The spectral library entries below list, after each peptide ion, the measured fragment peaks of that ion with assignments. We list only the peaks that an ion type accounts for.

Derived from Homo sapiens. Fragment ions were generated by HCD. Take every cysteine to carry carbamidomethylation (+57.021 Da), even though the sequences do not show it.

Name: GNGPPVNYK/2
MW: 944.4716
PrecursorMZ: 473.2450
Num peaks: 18
127.087 7 internal-GP-CO
129.103 17 y1-H2O
130.087 3 y1-NH3
147.113 8 y1
155.046 7 b2-NH3
155.082 6 internal-GP
172.072 9 b2
211.084 6 b3-H2O
229.092 3 b3
292.166 3 y2-H2O
310.175 8 y2
311.174 8 internal-PVN
359.202 69 y6++
424.221 22 y3
523.289 7 y4
620.343 100 y5
717.398 45 y6
774.417 22 y7
Confidence: 0.99

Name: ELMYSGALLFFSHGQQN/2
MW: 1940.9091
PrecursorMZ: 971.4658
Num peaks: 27
102.055 7 a1
104.053 30 imm. M
110.072 26 imm. H
120.081 29 imm. F
136.076 65 imm. Y
185.127 23 internal-AL
215.139 60 a2
216.097 13 internal-SGA
225.124 7 b2-H2O
242.151 9 internal-GAL
243.134 100 b2
244.093 13 y2-NH3
245.132 8 internal-LM
251.103 11 internal-YS
261.121 9 y2
356.163 43 b3-H2O
374.173 30 b3
519.228 13 b4-H2O
583.260 22 y5
670.291 24 y6
734.317 23 b7-H2O
817.365 38 y7
946.433 7 y8-H2O
964.417 39 y8
1077.503 33 y9
1190.584 13 y10
1261.621 8 y11
Confidence: 0.99

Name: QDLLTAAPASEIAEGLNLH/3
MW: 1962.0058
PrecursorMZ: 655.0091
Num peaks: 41
102.055 25 imm. E
110.072 33 imm. H
141.102 20 internal-AP-CO
156.077 76 y1
169.097 27 internal-AP
173.092 14 internal-TA
185.128 16 internal-IA
197.129 12 internal-LT-H2O
199.071 15 internal-SE-H2O
201.087 10 internal-AE
201.124 11 internal-DL-CO
215.139 10 internal-LT
217.082 12 internal-SE
227.175 10 internal-LL
228.134 65 internal-LN
229.118 11 internal-DL
238.118 35 internal-PAS-H2O
244.093 18 b2
256.128 14 internal-PAS
258.109 10 internal-AEG
269.160 35 y2
277.155 23 y5++
285.156 21 internal-GLN
339.166 13 b3-H2O
341.217 13 internal-LNL
357.176 32 b3
383.203 36 y3
385.171 30 internal-PASE
470.262 14 b4
496.283 19 y4
553.308 67 y5
624.337 14 b6-H2O
642.348 15 b6
664.340 18 y6-H2O
682.352 42 y6
695.372 32 b7-H2O
713.383 61 b7
753.389 100 y7
866.474 27 y8
1082.547 13 y10
1097.547 19 b11
Confidence: 0.99

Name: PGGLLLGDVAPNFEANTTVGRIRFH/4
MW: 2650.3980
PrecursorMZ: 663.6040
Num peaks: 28
110.071 3 imm. H
120.081 8 imm. F
173.056 4 internal-GD
184.108 4 a3
212.103 14 b3
286.141 4 internal-LGD
297.193 3 a4
325.187 12 b4
359.170 3 internal-PNF
438.271 23 b5
551.354 8 b6
586.973 27 y15+++
600.841 3 y10++
601.338 4 y10++ M+1
608.381 3 b7
636.352 22 y11++
700.876 19 y12++
705.397 4 b8-H2O
723.403 42 b8
774.408 19 y13++
774.910 22 y13++ M+1
822.474 15 b9
831.429 29 y14++
871.444 12 y15-NH3++
871.945 16 y15-NH3++ M+1
879.956 100 y15++
893.510 11 b10
915.480 15 y16++
Confidence: 0.99

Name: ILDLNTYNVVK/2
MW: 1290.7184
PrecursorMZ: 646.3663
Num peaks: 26
147.113 10 y1
199.180 67 a2
201.123 13 internal-LD-CO
216.098 4 internal-NT
227.175 28 b2
228.133 3 internal-LN
229.117 8 internal-LD
246.180 7 y2
342.202 35 b3
343.161 3 internal-DLN
345.250 4 y3
377.184 3 internal-YNV
379.158 4 internal-NTY
444.207 5 internal-DLNT
459.291 10 y4
493.205 3 internal-NTYN
622.356 12 y5
723.404 17 y6
819.432 4 y7-H2O
837.446 38 y7
933.500 5 y8-NH3
950.529 27 y8
1047.549 7 y9-H2O
1048.536 12 y9-NH3
1065.556 100 y9
1178.639 25 y10
Confidence: 0.99